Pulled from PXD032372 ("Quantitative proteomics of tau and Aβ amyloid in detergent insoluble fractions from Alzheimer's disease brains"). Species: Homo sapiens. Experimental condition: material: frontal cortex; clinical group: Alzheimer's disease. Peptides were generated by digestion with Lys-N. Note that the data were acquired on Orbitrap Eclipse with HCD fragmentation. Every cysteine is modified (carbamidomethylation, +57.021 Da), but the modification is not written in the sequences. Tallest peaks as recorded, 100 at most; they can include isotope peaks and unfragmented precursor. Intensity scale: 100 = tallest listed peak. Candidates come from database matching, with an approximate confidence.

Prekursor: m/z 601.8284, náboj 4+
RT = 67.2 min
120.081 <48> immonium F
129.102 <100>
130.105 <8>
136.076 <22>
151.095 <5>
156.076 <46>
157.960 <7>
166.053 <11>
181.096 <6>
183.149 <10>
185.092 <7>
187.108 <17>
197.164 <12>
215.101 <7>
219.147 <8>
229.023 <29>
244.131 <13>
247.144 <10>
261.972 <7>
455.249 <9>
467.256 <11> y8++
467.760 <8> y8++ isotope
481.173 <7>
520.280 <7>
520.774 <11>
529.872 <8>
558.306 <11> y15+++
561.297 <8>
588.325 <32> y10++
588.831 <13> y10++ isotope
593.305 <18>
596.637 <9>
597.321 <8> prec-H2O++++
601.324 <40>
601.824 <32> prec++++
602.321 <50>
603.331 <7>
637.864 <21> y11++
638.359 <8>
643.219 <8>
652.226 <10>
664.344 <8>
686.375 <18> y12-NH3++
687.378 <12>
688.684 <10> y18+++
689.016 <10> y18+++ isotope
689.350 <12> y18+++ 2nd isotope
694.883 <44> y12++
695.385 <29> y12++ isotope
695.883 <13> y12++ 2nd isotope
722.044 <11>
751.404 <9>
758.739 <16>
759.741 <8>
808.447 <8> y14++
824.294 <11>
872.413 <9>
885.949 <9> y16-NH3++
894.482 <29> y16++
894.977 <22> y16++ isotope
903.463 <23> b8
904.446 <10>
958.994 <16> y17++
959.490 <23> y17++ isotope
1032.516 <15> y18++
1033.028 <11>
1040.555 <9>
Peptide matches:
1. KIVFEDGNINVNKGMGRFIPR, 0.99
Modifications: none
Calculated mass: 2403.2845 Da
Error: -0.0 ppm
Protein: Dihydropyrimidinase-related protein 1 (CRMP1, Q14194)
Location: 451-471
Species: Homo sapiens